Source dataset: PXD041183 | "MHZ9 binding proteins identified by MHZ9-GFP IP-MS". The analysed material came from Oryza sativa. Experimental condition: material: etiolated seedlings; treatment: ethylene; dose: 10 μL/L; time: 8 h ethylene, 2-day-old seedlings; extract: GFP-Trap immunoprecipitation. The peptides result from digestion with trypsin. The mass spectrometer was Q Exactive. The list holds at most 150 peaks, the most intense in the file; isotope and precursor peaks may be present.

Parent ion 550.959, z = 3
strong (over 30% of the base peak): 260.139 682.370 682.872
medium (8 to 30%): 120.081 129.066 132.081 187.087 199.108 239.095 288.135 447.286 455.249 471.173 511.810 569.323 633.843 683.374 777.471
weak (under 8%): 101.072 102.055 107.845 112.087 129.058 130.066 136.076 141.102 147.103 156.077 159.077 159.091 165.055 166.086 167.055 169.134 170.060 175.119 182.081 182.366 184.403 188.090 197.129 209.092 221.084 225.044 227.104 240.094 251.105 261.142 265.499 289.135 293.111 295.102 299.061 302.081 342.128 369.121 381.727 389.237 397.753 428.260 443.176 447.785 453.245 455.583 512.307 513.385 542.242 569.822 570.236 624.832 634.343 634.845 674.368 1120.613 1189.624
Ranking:
- TWPEDEVPLRPVGR, 99%
PTMs: none; Explained intensity: 72%; Cleavages seen: 8 of 13; Precursor neutral mass: 1649.855 Da
Interpreted peaks: immonium E at 102.055, immonium R-NH3 at 112.087, immonium W at 159.091, internal-VP-CO at 169.134, y1+ at 175.119, internal-VP at 197.129, internal-PE-CO at 199.108, internal-PE-H2O at 209.092, internal-PE at 227.104, a2+ at 260.139, a2+ isotope at 261.142, b2+ at 288.135, internal-PED at 342.128, y7-NH3++ at 389.237, y7++ at 397.753, y4+ at 428.260, y8++ at 447.286, y8++ isotope at 447.785, y12+++ at 455.249, y12+++ isotope at 455.583, internal-PEDE at 471.173, y9++ at 511.810, y9++ isotope at 512.307, y10++ at 569.323, y10++ isotope at 569.822, y11-H2O++ at 624.832, y11++ at 633.843, y11++ isotope at 634.343, y11++ 2nd isotope at 634.845, y12++ at 682.370, y12++ isotope at 682.872, y12++ 2nd isotope at 683.374, y7-NH3+ at 777.471, y10-NH3+ at 1120.613